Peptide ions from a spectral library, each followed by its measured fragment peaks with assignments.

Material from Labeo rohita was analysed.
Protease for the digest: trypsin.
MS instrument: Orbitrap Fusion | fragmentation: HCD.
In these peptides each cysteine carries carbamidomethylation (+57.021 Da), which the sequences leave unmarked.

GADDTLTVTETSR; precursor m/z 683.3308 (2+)
101.070 / 1471 <a2>
110.071 / 637
129.064 / 1058 <b2>
129.101 / 1272
131.117 / 378
136.074 / 742
143.116 / 478
146.649 / 531
146.659 / 2272
146.671 / 1032
146.680 / 821
147.112 / 765
155.080 / 455
173.128 / 440 <TV-CO internal>
173.469 / 3340
175.117 / 1454 <y1>
187.142 / 395 <TL-CO internal>
197.126 / 469 <TL-H2O internal>
201.121 / 1091 <TV internal>
208.503 / 392
212.101 / 424
215.136 / 644 <TL internal>
217.080 / 600 <DT internal>
229.116 / 563
237.132 / 520
242.148 / 1186
244.091 / 1147 <b3>
244.162 / 577
300.154 / 586
312.153 / 609
315.202 / 533
325.185 / 548
326.182 / 612
359.118 / 904 <b4>
363.195 / 615 <y3>
442.152 / 992 <b5-H2O>
460.163 / 1389 <b5>
472.283 / 473
492.237 / 806 <y4>
545.250 / 539 <a6>
573.245 / 589 <b6>
573.769 / 740
574.267 / 1149
593.285 / 5610 <y5>
614.306 / 666
630.809 / 1244
651.626 / 510
674.322 / 851 <p-H2O^2>
692.350 / 3181 <y6>
751.347 / 523
793.397 / 9999 <y7>
819.878 / 773
888.469 / 580 <y8-H2O>
892.459 / 1222
893.464 / 1617
895.485 / 643
906.481 / 4643 <y8>
1007.521 / 2132 <y9>
1021.506 / 520
1023.508 / 533
1122.559 / 1737 <y10>
1123.569 / 1870 <y10 isotope>
1207.157 / 538
1207.611 / 567
P(correct): 99%

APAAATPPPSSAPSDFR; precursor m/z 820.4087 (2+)
108.312 / 183
110.070 / 576
115.085 / 205
127.086 / 240
128.725 / 258
129.101 / 443
141.101 / 813 <a2>
147.113 / 213
155.080 / 283
169.096 / 1397 <b2>
171.075 / 441
173.461 / 1276
173.480 / 2266
175.119 / 594 <y1>
186.122 / 292
187.760 / 268
197.127 / 358
226.117 / 383
235.383 / 297
237.133 / 548
240.133 / 2819 <b3>
261.438 / 271
297.153 / 702
311.169 / 3290 <b4>
322.185 / 2978 <y2>
341.182 / 299 <AATP internal>
354.212 / 750 <a5>
367.195 / 426 <ATPP internal>
373.156 / 342
382.207 / 1701 <b5>
394.207 / 1720
411.233 / 369
412.218 / 940 <PAAAT internal>
455.259 / 729 <a6>
465.242 / 2158 <b6-H2O>
478.193 / 2726
483.253 / 2091 <b6>
530.754 / 1385 <y10^2>
563.300 / 360
565.965 / 313
579.279 / 3220 <y11^2>
621.295 / 475 <y5>
655.294 / 587
673.327 / 448
714.318 / 456
779.365 / 444 <y7>
811.895 / 563 <p-NH3^2>
812.888 / 405
836.372 / 937
963.445 / 1188 <y9>
1060.494 / 2525 <y10>
1140.542 / 682
1157.548 / 9999 <y11>
1258.592 / 1789 <y12>
1329.635 / 631 <y13>
1330.635 / 848 <y13 isotope>
1402.658 / 462
P(correct): 99%

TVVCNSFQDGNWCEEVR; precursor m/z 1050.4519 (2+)
101.070 / 341 <imm Q>
101.081 / 193
105.306 / 219
109.335 / 220
117.102 / 522
120.079 / 321 <imm F>
129.101 / 377
133.042 / 762 <imm C(cam)>
136.075 / 283
138.054 / 324
173.127 / 4675 <a2>
173.473 / 9999
175.118 / 2759 <y1>
178.082 / 365
183.147 / 342
201.122 / 5903 <b2>
232.108 / 512 <VC-CO internal>
253.063 / 344
259.326 / 364
260.105 / 1700 <VC internal>
274.186 / 1683 <y2>
275.080 / 1854 <CN internal>
288.201 / 1550
300.190 / 1987 <b3>
301.090 / 373
344.100 / 408 <CNS-H2O internal>
362.111 / 757 <CNS internal>
374.149 / 524 <VCN internal>
403.228 / 1343 <y3>
446.150 / 519
460.219 / 482 <b4>
461.177 / 377 <VCNS internal>
498.338 / 486
532.270 / 1365 <y4>
563.231 / 577
626.267 / 475
627.271 / 478
644.270 / 439 <b6-NH3>
645.283 / 708
692.297 / 2583 <y5>
878.375 / 1520 <y6>
892.840 / 671
989.575 / 525
992.410 / 985 <y7>
1036.567 / 422
1041.953 / 618
1095.498 / 829
1096.474 / 496
1139.469 / 502
1164.465 / 4113 <y9>
1196.543 / 974
1275.504 / 1265 <y10-NH3>
1292.519 / 3703 <y10>
1294.506 / 983
1324.578 / 703
1439.575 / 1728 <y11>
1440.591 / 2566 <y11 isotope>
1479.576 / 593
1526.621 / 1610 <y12>
1527.623 / 1919 <y12 isotope>
1640.652 / 1312 <y13>
1642.683 / 836
1783.660 / 511 <y14-NH3>
1801.692 / 962
P(correct): 99%